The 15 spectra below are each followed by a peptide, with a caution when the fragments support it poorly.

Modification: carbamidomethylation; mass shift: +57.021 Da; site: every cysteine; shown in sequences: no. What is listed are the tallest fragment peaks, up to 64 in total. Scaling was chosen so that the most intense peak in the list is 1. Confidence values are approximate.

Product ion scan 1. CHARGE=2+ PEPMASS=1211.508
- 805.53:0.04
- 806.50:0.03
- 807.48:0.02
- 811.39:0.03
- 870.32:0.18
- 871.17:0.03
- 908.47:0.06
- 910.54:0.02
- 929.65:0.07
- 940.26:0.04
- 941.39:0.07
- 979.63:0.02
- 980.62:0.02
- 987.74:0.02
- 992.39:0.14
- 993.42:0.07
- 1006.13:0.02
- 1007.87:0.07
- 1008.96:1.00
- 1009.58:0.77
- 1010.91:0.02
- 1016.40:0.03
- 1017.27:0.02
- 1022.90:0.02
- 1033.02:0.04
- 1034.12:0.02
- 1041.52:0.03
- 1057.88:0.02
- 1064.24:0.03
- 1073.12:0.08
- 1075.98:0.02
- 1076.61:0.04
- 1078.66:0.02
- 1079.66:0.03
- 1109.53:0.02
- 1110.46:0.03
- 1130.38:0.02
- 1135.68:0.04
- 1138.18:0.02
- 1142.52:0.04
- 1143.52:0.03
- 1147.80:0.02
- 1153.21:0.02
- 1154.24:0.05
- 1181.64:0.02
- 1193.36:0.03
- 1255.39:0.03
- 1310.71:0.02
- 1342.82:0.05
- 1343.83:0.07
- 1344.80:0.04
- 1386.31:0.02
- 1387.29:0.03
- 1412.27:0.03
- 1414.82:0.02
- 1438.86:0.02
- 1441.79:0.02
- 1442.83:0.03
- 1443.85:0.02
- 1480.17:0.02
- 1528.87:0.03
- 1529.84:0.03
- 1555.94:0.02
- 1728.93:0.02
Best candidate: CTDQSTSIDASLTMVM[+15.9949]GDDMVK selected as M+1, low; alternatively CTDQSTSIDASLTMVMGDDM[+15.9949]VK selected as M+1, very low
The doubt is over which residue is modified.
Peak labels (first sequence):
- 811.39: y7
- 910.54: y8 +V
- 1041.52: y9 +M
- 1142.52: y10 +T
- 1342.82: y12 +SL
- 1528.87: y14 +DA
- 1079.66: b10
- 1143.52: y10 iso1
- 1529.84: y14 iso1

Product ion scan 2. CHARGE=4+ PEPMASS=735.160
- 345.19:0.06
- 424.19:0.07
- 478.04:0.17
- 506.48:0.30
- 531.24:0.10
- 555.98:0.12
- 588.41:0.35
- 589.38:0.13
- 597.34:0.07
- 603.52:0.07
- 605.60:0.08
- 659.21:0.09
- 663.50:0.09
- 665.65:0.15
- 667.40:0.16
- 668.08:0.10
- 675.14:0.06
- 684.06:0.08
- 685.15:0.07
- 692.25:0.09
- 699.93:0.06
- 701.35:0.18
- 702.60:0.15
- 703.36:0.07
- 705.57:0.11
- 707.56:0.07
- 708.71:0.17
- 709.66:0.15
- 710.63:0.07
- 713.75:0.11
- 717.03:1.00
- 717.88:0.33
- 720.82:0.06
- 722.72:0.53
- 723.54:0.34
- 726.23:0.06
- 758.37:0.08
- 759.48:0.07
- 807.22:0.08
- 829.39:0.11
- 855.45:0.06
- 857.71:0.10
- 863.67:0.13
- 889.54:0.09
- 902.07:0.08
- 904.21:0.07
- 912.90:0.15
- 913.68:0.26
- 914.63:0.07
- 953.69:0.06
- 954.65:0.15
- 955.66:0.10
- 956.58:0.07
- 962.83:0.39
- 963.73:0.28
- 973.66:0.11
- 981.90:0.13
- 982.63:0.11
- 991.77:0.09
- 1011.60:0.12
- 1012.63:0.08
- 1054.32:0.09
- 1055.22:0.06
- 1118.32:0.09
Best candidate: LAYWSVAGLATWLQHAGVGPGSRLRLR selected as M+2, low
Peak labels:
- 954.65: y8
- 478.04: y8^2
- 1011.60: y9 +G
- 506.48: y9^2
- 555.98: y10^2 +V
- 902.07: y16^2
- 659.21: y18^3 +AT
- 863.67: y24^3
- 717.03: b13^2
- 913.68: b17^2
- 962.83: b18^2 +V
- 991.77: b19^2 +G
- 982.63: b19-H2O^2
- 857.71: y7 or y24-H2O^3
- 955.66: y8 iso1
- 1012.63: y9 iso1

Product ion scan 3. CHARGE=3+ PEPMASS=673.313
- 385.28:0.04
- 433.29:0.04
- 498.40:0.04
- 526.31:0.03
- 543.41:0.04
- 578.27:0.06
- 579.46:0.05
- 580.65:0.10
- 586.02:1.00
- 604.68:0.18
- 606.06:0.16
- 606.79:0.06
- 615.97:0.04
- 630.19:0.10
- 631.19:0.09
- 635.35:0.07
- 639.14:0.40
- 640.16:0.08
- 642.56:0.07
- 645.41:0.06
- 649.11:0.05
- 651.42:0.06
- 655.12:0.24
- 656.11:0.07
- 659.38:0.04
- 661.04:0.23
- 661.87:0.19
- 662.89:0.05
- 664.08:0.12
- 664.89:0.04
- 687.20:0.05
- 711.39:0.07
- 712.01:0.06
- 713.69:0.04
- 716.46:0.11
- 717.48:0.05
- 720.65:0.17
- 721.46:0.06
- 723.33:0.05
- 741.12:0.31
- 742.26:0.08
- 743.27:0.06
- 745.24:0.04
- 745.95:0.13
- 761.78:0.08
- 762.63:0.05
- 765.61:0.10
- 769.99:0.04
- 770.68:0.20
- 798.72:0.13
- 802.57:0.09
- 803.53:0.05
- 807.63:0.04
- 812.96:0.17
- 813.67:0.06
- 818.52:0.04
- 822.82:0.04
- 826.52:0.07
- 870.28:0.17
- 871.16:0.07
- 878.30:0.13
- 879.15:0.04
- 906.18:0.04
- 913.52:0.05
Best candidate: GMCTQYPFSGTAAM[+15.9949]LPLR selected as M+1, moderate
Peak labels:
- 385.28: y3 +PLR
- 498.40: y4 +L
- 645.41: y5 +M[+15.9949]
- 716.46: y6 +A
- 639.14: y12^2
- 720.65: y13^2 +Y
- 578.27: b5
- 741.12: b6 +Y
- 717.48: y6 iso1
- 742.26: b6 iso1

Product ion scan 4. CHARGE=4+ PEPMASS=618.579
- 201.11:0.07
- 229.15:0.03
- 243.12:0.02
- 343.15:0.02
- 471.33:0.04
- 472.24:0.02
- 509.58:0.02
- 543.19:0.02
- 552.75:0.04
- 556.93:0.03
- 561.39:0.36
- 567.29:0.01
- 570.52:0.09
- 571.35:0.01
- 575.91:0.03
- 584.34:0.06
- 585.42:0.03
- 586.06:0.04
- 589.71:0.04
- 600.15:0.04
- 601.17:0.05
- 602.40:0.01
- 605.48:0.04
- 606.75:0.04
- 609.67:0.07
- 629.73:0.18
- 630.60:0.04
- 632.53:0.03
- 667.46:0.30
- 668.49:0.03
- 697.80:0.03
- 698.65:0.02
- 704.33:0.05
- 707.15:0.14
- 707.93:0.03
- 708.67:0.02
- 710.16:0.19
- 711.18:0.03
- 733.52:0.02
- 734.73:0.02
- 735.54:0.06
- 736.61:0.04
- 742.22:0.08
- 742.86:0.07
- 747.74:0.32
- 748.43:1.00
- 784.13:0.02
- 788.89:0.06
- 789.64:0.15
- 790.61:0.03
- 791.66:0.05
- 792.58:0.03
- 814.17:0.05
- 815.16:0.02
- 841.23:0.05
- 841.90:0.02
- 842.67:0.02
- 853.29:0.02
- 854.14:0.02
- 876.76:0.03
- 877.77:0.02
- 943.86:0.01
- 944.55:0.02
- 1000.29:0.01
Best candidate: DINQIMQTLPHRYPFLLVDR selected as M+2, very high
Peak labels:
- 707.15: y11^2
- 814.17: y13^2 +TL
- 629.73: y15^3 +MQ
- 667.46: y16^3 +I
- 710.16: y17^3 +Q
- 747.74: y18^3 +N
- 229.15: b2 +DI
- 471.33: b4 +NQ
- 584.34: b5 +I
- 201.11: a2
- 742.22: y18-NH3^3 or y18-H2O^3
- 585.42: b5 iso1

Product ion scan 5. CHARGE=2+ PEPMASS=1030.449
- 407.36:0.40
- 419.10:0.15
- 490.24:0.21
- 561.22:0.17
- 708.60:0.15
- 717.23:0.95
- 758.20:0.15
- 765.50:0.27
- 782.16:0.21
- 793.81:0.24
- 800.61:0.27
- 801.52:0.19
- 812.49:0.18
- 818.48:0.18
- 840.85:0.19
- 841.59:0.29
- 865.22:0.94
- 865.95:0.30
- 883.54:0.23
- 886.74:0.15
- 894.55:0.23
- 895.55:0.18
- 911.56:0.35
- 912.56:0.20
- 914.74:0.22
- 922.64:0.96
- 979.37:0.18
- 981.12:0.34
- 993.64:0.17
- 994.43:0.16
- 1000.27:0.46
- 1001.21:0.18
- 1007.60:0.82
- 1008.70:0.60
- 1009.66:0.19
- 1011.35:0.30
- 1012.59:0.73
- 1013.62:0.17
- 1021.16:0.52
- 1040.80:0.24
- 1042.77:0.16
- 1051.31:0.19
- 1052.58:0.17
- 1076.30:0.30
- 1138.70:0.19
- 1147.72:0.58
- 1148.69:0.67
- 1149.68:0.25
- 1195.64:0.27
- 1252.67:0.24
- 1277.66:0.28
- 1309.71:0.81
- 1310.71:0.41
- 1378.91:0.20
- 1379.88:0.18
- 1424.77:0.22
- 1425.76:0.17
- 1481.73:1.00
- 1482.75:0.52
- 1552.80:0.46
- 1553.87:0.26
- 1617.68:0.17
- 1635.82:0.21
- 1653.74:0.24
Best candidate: ESYGAAGN[+0.9840]GGGDEEGTTVFIK, high
Peak labels:
- 407.36: y3 +FIK
- 708.60: y6 +TTV
- 765.50: y7 +G
- 894.55: y8 +E
- 1138.70: y10 +DE
- 1195.64: y11 +G
- 1252.67: y12 +G
- 1309.71: y13 +G
- 1424.77: y14 +N[+0.9840]
- 1481.73: y15 +G
- 1552.80: y16 +A
- 812.49: y17^2 +A
- 840.85: y18^2 +G
- 922.64: y19^2 +Y
- 1653.74: b18
- 490.24: b5-H2O
- 561.22: b6-H2O
- 1021.16: precursor-H2O^2
- 1310.71: y13 iso1
- 1425.76: y14 iso1
- 1482.75: y15 iso1
- 1553.87: y16 iso1

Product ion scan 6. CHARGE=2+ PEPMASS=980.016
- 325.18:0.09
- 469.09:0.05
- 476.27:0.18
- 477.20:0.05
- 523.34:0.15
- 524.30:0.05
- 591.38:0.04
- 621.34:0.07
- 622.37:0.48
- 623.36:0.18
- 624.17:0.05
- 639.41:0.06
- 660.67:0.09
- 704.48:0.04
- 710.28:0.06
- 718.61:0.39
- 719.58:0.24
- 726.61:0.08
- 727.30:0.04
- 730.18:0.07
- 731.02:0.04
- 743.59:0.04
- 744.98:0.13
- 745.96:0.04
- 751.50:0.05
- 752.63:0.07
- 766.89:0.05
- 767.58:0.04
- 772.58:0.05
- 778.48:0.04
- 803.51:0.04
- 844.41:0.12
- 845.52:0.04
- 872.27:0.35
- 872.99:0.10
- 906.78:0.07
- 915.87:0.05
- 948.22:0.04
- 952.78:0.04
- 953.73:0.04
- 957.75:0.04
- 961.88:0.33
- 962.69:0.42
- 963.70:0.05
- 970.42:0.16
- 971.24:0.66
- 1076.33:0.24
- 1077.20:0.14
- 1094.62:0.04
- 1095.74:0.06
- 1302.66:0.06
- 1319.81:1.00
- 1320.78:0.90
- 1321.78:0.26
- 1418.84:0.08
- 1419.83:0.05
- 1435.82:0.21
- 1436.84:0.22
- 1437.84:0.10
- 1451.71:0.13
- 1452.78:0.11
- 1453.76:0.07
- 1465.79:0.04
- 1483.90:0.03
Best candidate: QSPINVPQYQVLDGKGSK selected as M+1, very high
Peak labels:
- 476.27: y5
- 591.38: y6 +D
- 704.48: y7 +L
- 803.51: y8 +V
- 1094.62: y10 +YQ
- 1319.81: y12 +PQ
- 660.67: y12^2
- 1418.84: y13 +V
- 766.89: y14^2 +N
- 872.27: y16^2 +PI
- 639.41: b6
- 1302.66: y12-NH3
- 523.34: b5-NH3
- 621.34: b6-H2O
- 622.37: b6-NH3
- 1465.79: b13-NH3
- 970.42: precursor-H2O^2
- 477.20: y5 iso1
- 524.30: b5-NH3 iso1
- 623.36: b6-NH3 iso1
- 1320.78: y12 iso1
- 1419.83: y13 iso1

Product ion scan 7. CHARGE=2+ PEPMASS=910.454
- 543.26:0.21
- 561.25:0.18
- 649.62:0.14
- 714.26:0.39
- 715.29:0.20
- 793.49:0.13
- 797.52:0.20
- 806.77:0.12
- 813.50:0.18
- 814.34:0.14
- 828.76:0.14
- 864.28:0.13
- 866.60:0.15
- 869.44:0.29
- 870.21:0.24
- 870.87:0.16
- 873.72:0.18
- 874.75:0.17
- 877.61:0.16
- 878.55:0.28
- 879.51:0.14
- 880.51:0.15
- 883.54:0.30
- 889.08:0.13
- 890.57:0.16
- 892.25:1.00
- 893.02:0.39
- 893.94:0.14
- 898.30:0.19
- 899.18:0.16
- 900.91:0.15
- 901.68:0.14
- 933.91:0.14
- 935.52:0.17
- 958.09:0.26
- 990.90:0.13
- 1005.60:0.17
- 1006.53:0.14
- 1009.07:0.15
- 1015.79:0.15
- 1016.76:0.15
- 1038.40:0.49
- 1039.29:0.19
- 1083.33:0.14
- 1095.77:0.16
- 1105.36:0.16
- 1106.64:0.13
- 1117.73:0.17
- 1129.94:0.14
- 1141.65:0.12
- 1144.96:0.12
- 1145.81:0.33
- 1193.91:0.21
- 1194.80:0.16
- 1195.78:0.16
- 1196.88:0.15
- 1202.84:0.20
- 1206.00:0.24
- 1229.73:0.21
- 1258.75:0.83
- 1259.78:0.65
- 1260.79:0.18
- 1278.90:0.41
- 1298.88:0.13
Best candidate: GPAFGMPGVLVDGM[+15.9949]DVLK selected as M+1, low
Peak labels:
- 793.49: y7
- 892.25: y8 +V
- 1005.60: y9 +L
- 1258.75: y12 +PGV
- 797.52: y15^2 +FGM
- 561.25: b6
- 1141.65: b12
- 543.26: b6-H2O
- 900.91: precursor-H2O^2
- 1006.53: y9 iso1
- 1259.78: y12 iso1

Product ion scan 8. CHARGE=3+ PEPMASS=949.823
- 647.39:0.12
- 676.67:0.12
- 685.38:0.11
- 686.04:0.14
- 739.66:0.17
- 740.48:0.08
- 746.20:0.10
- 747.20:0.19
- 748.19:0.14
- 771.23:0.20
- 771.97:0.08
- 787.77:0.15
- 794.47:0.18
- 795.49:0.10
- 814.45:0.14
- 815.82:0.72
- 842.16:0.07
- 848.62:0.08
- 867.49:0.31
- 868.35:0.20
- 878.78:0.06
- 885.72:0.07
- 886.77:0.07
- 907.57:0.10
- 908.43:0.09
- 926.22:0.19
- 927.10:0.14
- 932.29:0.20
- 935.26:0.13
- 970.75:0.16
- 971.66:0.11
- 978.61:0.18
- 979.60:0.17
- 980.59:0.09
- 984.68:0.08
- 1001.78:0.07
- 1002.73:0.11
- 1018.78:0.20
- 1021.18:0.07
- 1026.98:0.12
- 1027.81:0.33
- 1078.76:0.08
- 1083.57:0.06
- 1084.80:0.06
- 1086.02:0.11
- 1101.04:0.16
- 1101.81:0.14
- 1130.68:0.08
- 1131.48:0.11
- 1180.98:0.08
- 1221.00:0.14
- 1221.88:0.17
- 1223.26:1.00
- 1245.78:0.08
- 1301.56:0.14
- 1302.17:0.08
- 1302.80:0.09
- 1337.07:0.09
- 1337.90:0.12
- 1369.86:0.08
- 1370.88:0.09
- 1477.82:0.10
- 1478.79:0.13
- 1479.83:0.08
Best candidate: GHILNVGHGVVQGTPESSVALFCQLAR selected as M+1, high
Peak labels:
- 647.39: y5
- 794.47: y6 +F
- 907.57: y7 +L
- 978.61: y8 +A
- 1477.82: y13
- 739.66: y13^2
- 932.29: y17^2
- 1078.76: y20^2 +HGV
- 984.68: b10
- 1083.57: b11 +V
- 1369.86: b14 +QGT
- 842.16: b17^2 +PES
- 935.26: b19^2 +SV
- 970.75: b20^2 +A
- 1026.98: b21^2 +L
- 1101.04: b22^2 +F
- 1180.98: b23^2 +C
- 1301.56: b25^2 +QL
- 1337.07: b26^2 +A
- 867.49: b9-H2O
- 926.22: b19-H2O^2
- 685.38: b14^2 or b21^3
- 795.49: y6 iso1
- 868.35: b9-H2O iso1

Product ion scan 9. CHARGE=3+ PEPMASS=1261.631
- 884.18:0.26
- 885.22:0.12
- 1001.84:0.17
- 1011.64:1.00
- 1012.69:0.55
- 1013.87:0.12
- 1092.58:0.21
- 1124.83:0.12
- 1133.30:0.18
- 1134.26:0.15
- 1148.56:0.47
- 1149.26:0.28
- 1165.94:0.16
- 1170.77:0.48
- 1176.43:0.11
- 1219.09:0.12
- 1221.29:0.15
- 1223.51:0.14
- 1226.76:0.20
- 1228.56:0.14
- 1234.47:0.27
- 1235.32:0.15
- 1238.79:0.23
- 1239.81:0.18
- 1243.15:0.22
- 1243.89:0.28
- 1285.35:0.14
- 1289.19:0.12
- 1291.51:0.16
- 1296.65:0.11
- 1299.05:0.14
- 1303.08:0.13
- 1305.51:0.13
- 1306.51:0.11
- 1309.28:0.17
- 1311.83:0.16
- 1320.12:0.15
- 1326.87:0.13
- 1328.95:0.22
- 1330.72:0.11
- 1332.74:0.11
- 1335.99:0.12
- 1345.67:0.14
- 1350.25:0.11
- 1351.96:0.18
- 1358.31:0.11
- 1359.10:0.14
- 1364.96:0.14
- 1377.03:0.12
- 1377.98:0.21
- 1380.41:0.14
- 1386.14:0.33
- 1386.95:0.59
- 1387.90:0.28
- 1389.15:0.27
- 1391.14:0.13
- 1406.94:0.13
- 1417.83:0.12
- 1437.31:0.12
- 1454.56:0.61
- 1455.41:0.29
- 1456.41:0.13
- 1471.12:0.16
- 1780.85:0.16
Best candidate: NSLHTLLADEAVCIGDAPSSESYLNIPNLLAAAVSR selected as M+1, low
Peak labels:
- 1011.64: y10
- 1124.83: y11 +I
- 1238.79: y12 +N
- 1351.96: y13 +L
- 1001.84: y19^2
- 1309.28: y25^2
- 1780.85: b17
- 1386.14: b26^2
- 1170.77: y23-H2O^2
- 1148.56: b11-NH3
- 1012.69: y10 iso1
- 1239.81: y12 iso1

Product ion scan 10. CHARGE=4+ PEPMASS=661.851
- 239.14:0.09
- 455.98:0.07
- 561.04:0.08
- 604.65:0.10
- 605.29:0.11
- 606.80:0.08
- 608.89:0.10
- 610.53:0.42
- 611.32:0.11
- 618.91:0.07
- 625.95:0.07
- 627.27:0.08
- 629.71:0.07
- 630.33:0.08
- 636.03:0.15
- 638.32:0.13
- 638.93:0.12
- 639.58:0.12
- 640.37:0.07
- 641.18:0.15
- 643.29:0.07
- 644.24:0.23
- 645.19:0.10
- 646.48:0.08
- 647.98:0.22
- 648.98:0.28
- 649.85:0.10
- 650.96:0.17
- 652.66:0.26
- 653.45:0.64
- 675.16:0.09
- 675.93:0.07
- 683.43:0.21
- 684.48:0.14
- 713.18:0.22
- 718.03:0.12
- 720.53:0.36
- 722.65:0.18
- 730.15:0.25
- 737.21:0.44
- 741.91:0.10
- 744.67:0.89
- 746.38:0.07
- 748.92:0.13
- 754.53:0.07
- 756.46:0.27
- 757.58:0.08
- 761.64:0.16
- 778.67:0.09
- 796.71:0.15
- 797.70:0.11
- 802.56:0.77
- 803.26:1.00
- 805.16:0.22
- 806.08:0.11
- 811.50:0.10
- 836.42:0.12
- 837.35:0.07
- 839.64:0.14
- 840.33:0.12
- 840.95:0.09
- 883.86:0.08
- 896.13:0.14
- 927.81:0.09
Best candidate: HTPAAGLAASSASSSKPPRPGSAPLTAR selected as M+1, very high
Peak labels:
- 610.53: y12^2
- 718.03: y14^2 +SK
- 805.16: y16^2 +SS
- 840.33: y17^2 +A
- 883.86: y18^2 +S
- 802.56: y26^3
- 239.14: b2 +HT
- 605.29: b14^2
- 648.98: b15^2 +S
- 713.18: b16^2 +K
- 754.53: y8-H2O
- 630.33: b7-H2O
- 761.64: y15^2 or b17^2
- 927.81: y19^2 or b20-H2O^2

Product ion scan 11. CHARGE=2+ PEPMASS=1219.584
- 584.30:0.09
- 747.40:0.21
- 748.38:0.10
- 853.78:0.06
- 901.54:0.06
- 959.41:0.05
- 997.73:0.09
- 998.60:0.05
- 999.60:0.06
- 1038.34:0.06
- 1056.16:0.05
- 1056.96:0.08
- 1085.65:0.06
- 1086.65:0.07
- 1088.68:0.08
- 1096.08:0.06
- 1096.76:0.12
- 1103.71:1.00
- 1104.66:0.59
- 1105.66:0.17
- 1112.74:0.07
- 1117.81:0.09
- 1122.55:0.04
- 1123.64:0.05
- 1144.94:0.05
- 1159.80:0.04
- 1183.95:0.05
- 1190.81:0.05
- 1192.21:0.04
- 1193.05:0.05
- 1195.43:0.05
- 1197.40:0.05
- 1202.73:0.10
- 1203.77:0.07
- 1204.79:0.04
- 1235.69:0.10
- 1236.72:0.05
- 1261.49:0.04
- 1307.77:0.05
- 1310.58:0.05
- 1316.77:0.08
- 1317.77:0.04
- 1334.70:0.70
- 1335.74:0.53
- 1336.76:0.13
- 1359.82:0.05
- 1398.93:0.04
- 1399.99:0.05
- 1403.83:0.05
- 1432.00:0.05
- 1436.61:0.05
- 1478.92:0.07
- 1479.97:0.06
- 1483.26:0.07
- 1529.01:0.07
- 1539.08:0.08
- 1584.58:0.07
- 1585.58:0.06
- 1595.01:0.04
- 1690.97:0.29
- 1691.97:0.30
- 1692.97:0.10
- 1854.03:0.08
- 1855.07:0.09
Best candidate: MDSHLYPDYLVPPNYDSLLGK selected as M+1, very high
Peak labels:
- 1103.71: y10
- 1202.73: y11 +V
- 1478.92: y13 +YL
- 1690.97: y15 +PD
- 1854.03: y16 +Y
- 584.30: b5
- 747.40: b6 +Y
- 959.41: b8 +PD
- 1122.55: b9 +Y
- 1235.69: b10 +L
- 1334.70: b11 +V
- 1117.81: b19^2
- 1085.65: y10-H2O
- 1086.65: y10-NH3
- 1316.77: b11-H2O
- 1403.83: a12
- 748.38: b6 iso1
- 1104.66: y10 iso1
- 1203.77: y11 iso1
- 1236.72: b10 iso1
- 1317.77: b11-H2O iso1
- 1335.74: b11 iso1
- 1479.97: y13 iso1
- 1691.97: y15 iso1
- 1855.07: y16 iso1

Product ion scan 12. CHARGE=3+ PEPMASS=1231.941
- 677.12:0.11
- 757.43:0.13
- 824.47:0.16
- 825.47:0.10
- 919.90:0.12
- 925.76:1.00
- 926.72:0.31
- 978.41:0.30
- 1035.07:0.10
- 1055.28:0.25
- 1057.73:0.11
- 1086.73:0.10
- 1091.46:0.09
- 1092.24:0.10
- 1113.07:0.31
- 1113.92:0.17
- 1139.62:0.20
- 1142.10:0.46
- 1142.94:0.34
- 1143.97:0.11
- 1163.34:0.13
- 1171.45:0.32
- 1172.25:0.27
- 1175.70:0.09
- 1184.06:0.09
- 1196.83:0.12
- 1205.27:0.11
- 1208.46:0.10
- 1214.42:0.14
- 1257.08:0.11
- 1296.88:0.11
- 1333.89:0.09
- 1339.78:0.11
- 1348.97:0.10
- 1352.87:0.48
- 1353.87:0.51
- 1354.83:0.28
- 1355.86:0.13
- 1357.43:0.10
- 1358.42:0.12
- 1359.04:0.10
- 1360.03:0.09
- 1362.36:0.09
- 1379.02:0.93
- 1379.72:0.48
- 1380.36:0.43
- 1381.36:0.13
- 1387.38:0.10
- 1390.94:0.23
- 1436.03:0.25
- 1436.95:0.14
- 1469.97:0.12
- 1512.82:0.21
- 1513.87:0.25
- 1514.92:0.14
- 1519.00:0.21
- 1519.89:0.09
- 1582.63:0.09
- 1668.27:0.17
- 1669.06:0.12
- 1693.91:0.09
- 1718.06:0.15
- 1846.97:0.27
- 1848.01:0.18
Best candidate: REIYFDPSQ[+0.9840]TTAAIVTCGGLCPGLNDVVQGLVNK, low; alternatively REIYFDPSQTTAAIVTCGGLCPGLN[+0.9840]DVVQGLVNK, very low
The doubt is over which residue is modified.
Peak labels (first sequence):
- 757.43: y7
- 1352.87: y13
- 677.12: y13^2
- 1512.82: y14 +C
- 1387.38: y27^2
- 1436.03: y28^2 +P
- 824.47: b6
- 1339.78: b11
- 1693.91: b15
- 978.41: b17^2 +TC
- 1035.07: b19^2 +GG
- 1091.46: b20^2 +L
- 1171.45: b21^2 +C
- 1362.36: b25^2
- 1519.00: b28^2 +DVV
- 1582.63: b29^2 +Q
- 1668.27: b31^2 +GL
- 825.47: b6 iso1

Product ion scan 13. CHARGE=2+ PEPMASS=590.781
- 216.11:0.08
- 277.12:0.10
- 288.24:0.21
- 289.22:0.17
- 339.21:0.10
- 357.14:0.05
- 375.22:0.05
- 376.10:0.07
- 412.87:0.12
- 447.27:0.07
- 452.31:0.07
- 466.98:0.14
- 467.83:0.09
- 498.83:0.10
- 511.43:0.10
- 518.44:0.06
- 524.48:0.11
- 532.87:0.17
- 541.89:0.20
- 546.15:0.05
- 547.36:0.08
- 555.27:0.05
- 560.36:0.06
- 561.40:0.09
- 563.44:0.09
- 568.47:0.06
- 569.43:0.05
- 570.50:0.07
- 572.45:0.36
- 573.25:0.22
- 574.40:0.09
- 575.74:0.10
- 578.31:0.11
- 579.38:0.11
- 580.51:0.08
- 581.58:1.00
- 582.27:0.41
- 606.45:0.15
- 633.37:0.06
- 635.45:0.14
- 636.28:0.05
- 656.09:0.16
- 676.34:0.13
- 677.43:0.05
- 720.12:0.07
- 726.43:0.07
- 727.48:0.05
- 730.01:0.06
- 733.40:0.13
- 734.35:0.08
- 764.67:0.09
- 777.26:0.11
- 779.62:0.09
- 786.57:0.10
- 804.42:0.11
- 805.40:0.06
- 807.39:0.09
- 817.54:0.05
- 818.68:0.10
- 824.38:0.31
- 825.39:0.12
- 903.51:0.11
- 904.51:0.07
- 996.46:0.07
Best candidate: FEVAGEGDISR selected as M+1, very high
Peak labels:
- 375.22: y3 +ISR
- 547.36: y5 +GD
- 676.34: y6 +E
- 733.40: y7 +G
- 804.42: y8 +A
- 903.51: y9 +V
- 452.31: y9^2
- 277.12: b2 +FE
- 376.10: b3 +V
- 447.27: b4 +A
- 633.37: b6 +GE
- 805.40: b8 +GD
- 581.58: precursor-H2O^2
- 582.27: precursor-NH3^2
- 677.43: y6 iso1
- 734.35: y7 iso1
- 904.51: y9 iso1

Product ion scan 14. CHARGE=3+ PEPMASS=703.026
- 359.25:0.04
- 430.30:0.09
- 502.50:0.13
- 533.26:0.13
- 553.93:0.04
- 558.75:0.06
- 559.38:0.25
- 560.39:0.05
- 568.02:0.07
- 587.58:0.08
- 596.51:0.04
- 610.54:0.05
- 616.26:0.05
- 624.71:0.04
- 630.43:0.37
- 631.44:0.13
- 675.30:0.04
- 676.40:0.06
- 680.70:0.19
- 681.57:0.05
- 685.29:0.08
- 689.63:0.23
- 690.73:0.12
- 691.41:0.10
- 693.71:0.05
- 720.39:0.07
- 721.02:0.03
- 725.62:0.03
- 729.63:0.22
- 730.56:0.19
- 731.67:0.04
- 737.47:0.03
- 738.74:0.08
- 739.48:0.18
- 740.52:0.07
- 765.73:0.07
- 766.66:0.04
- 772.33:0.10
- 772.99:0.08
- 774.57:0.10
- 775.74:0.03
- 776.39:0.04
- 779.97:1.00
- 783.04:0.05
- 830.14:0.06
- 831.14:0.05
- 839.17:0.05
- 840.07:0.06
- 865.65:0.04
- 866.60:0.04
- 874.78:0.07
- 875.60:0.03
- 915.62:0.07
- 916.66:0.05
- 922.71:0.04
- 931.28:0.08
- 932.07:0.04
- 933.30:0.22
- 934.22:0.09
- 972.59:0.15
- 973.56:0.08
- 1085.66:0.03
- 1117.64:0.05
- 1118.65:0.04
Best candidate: QLWQAQHELGGEVAEALAR selected as M+1, very high
Peak labels:
- 359.25: y3 +LAR
- 430.30: y4 +A
- 559.38: y5 +E
- 630.43: y6 +A
- 729.63: y7 +V
- 915.62: y9 +GE
- 972.59: y10 +G
- 1085.66: y11 +L
- 676.40: y13^2 +HE
- 840.07: y16^2 +QAQ
- 933.30: y17^2 +W
- 568.02: b9^2
- 596.51: b10^2 +G
- 689.63: b12^2 +GE
- 774.57: b14^2 +VA
- 931.28: b17^2 +EAL
- 737.47: b6-H2O
- 1117.64: b9-NH3
- 587.58: b10-H2O^2
- 560.39: y5 iso1
- 631.44: y6 iso1
- 916.66: y9 iso1
- 973.56: y10 iso1
- 1118.65: b9-NH3 iso1

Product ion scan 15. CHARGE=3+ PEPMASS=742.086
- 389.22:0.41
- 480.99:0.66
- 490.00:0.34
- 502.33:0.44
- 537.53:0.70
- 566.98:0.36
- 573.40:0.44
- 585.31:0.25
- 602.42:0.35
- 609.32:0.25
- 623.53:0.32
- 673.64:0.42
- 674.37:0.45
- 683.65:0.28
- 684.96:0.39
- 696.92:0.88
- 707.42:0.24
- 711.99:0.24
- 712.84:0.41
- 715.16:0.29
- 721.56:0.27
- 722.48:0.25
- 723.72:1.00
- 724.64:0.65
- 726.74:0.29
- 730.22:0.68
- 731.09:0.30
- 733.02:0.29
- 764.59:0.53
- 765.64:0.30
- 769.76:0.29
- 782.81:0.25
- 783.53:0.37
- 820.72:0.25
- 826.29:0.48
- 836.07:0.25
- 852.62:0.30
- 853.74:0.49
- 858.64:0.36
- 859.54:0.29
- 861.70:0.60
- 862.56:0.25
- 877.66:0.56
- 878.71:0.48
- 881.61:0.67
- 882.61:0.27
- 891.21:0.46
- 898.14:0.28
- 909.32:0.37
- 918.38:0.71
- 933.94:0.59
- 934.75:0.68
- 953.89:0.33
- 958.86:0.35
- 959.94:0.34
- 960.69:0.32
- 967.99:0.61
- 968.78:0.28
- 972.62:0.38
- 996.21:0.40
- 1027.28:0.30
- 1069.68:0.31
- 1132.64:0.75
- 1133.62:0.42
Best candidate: AAGKLPLLITICNGDLALVDR selected as M+1, very high
Peak labels:
- 389.22: y3 +VDR
- 502.33: y4 +L
- 573.40: y5 +A
- 858.64: y8 +GDL
- 972.62: y9 +N
- 1132.64: y10 +C
- 566.98: y10^2
- 623.53: y11^2 +I
- 764.59: b8
- 877.66: b9 +I
- 490.00: b10^2 +T
- 683.65: b13^2 +ICN
- 711.99: b14^2 +G
- 769.76: b15^2 +D
- 826.29: b16^2 +L
- 861.70: b17^2 +A
- 918.38: b18^2 +L
- 721.56: y13-H2O^2
- 765.64: b8 iso1
- 1133.62: y10 iso1

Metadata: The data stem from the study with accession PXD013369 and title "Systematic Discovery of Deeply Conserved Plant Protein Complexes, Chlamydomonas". In terms of species, the sample is from Chlamydomonas reinhardtii. Sample details: run type: fraction series; strain: UTEX 2337 (cell wall-less); material: whole cells; extract: nuclear extract (CelLytic PN kit); method: size exclusion fractionation (BioSep-SEC-s4000), Orbitrap Fusion; fraction: 34. Digestion enzyme: trypsin. Fragment m/z values are accurate only to about 0.5.